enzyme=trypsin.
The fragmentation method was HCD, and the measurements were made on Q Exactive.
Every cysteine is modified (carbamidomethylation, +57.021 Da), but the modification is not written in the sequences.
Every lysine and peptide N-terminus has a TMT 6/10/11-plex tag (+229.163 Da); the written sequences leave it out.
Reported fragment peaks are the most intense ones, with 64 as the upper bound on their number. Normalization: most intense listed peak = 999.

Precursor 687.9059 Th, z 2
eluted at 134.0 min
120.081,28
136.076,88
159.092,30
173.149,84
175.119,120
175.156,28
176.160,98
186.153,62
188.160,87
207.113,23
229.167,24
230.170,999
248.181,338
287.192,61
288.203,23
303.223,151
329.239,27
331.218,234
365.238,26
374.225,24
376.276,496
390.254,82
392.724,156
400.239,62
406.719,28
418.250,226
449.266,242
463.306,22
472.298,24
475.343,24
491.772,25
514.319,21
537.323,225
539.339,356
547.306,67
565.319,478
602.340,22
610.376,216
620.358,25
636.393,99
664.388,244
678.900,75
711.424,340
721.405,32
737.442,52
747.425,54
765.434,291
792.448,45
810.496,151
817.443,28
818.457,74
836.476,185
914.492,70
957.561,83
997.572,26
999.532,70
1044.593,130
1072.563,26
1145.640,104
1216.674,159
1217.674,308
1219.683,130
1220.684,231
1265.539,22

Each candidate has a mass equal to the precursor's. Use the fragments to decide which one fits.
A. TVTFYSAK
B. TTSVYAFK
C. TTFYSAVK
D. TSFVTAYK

TSFVTAYK, candidate D. b and y ions matched: 4 for A, 4 for B, 5 for C and 14 for D.

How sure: 0.99
Ions assigned:
230.170	tag ion
376.276	y1
565.319	b3
539.339	y2
711.424	y4
765.434	b5
664.388	b4
331.218	b1
418.250	b2
537.323	a3
610.376	y3
836.476	b6
810.496	y5
303.223	a1
1044.593	y7
636.393	a4
136.076	imm. Y
957.561	y6
390.254	a2
678.900	parent-H2O^2+
818.457	b6-H2O
999.532	b7
547.306	b3-H2O
400.239	b2-H2O
747.425	b5-H2O
737.442	a5
120.081	imm. F